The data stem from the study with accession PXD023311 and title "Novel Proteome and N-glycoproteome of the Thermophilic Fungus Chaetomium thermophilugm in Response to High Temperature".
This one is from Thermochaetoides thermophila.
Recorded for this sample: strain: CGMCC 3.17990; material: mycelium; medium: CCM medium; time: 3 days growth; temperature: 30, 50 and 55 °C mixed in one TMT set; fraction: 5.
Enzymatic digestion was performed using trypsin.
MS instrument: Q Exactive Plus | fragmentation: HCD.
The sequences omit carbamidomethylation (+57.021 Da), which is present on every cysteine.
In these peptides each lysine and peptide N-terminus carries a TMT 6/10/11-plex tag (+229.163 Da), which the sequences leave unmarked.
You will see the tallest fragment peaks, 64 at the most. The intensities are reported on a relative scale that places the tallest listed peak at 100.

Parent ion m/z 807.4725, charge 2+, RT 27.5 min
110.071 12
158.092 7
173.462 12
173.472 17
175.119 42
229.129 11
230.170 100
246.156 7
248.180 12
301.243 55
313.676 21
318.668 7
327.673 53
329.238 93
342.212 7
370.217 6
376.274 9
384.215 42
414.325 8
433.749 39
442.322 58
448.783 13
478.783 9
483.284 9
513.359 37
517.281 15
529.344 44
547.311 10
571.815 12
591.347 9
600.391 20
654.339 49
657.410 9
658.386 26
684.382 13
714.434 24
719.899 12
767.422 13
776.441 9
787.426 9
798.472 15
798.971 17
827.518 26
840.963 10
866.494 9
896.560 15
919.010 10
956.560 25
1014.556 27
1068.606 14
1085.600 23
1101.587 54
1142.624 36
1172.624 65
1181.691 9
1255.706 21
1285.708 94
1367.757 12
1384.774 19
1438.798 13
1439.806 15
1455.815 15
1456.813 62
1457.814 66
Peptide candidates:
1) VLASGGLEEGLLAR: 99%
Matched intensity: 59%
Fragment matches:
158.092: y1-17
175.119: y1
229.129: y2-17
230.170: tag ion
246.156: y2
301.243: a1
329.238: b1
342.212: y3-17
414.325: a2
442.322: b2
513.359: b3
529.344: y5
600.391: b4
657.410: b5
658.386: y6
714.434: b6
787.426: y7
798.472: precursor-18^2
798.971: precursor-18^2 isotope
827.518: b7
956.560: b8
1014.556: y10
1085.600: b9
1101.587: y11
1142.624: b10
1172.624: y12
1255.706: b11
1285.708: y13